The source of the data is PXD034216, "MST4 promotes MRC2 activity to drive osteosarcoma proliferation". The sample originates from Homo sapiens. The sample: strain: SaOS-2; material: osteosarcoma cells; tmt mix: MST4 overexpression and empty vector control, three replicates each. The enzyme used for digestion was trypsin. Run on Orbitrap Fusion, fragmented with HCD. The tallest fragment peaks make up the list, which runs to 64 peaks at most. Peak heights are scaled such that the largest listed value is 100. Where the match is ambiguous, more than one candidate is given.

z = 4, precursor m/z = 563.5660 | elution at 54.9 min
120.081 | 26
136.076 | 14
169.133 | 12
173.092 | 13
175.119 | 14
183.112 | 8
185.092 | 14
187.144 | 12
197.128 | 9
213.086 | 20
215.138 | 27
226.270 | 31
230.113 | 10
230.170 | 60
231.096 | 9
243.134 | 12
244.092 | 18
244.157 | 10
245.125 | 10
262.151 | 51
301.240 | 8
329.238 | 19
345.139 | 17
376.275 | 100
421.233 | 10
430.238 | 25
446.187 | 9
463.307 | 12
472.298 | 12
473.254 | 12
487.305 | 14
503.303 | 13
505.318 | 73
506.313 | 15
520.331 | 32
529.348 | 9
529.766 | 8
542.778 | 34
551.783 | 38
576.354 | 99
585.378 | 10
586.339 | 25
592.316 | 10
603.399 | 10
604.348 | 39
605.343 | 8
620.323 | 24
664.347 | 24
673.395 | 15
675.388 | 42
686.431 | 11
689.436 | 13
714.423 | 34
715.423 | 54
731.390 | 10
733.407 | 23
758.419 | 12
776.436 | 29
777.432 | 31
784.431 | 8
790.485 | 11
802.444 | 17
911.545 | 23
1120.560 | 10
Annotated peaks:
cleaved tag 230.170
y_2-H2O 2+ 244.157
a_1 301.240
b_1 329.238
int(TQD) 345.139
y_1 376.275
int(TTQD) 446.187
y_2-H2O 487.305
b_3 503.303
y_2 505.318
y_3 576.354
b_4-H2O 586.339
b_4 604.348
b_5 675.388
y_4 689.436
b_6-H2O 758.419
b_6 776.436
y_5 790.485
b_9 1120.560
Likeliest peptide: [TMT6plex]-VSSTATTQDVIETLAEK[TMT6plex] [0.99]
Chemical formula: C91[13C]8H169N21[15N]2O35
Theoretical neutral mass: 2250.2361 Da
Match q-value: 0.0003
Source protein: Afadin (AFDN, P55196)
Location: 62-78
Measured neutral mass: 2250.235 Da
Order not fixed by the main ion series: T7-D9, V10-E12